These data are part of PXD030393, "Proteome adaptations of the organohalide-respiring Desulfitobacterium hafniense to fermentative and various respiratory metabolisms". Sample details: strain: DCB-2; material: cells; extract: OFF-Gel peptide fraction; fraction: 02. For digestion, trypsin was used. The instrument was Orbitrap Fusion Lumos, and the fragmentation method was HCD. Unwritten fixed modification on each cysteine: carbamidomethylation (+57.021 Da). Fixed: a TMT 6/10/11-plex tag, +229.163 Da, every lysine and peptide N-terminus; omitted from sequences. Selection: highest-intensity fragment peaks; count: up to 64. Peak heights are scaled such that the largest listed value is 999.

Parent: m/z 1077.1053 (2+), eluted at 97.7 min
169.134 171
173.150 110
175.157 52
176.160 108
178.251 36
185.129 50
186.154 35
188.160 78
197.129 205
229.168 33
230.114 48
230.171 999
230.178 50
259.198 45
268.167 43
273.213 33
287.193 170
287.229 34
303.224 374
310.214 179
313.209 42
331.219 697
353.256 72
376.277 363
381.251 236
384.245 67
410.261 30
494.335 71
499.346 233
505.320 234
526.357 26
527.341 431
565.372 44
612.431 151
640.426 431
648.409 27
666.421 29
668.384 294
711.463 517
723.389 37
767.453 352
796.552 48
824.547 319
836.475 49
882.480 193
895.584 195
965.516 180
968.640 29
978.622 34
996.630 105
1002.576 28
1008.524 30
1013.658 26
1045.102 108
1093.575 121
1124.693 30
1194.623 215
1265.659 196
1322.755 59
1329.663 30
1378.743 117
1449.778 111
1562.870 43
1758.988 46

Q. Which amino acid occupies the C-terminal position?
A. K = lysine.

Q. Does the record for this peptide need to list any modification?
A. Yes, the following: oxidation on M10.

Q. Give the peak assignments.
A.
376.277 y1 +K
505.320 y2 +E
668.384 y3 +Y
767.453 y4 +V
882.480 y5 +D
1329.663 y9
331.219 b1 +T
527.341 b3 +PV
640.426 b4 +I
711.463 b5 +A
824.547 b6 +L
895.584 b7 +A
996.630 b8 +T
1124.693 b9 +Q
965.516 y6-CH4SO
1093.575 y7-CH4SO
1194.623 y8-CH4SO
1265.659 y9-CH4SO
1378.743 y10-CH4SO
1449.778 y11-CH4SO
1562.870 y12-CH4SO
1758.988 y14-CH4SO
410.261 b2-H2O
978.622 b8-H2O
1322.755 b11-CH4SO
303.224 a1
499.346 a3
612.431 a4
796.552 a6
968.640 a8
1045.102 precursor-CH4SO²⁺
169.134 internal PV-CO
185.129 internal IA
197.129 internal PV
230.114 internal TQ
310.214 internal PVI
381.251 internal PVIA
494.335 internal PVIAL
565.372 internal PVIALA
230.171 tag ion

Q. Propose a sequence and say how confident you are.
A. TPVIALATQM(+15.99)DVYEK (99%)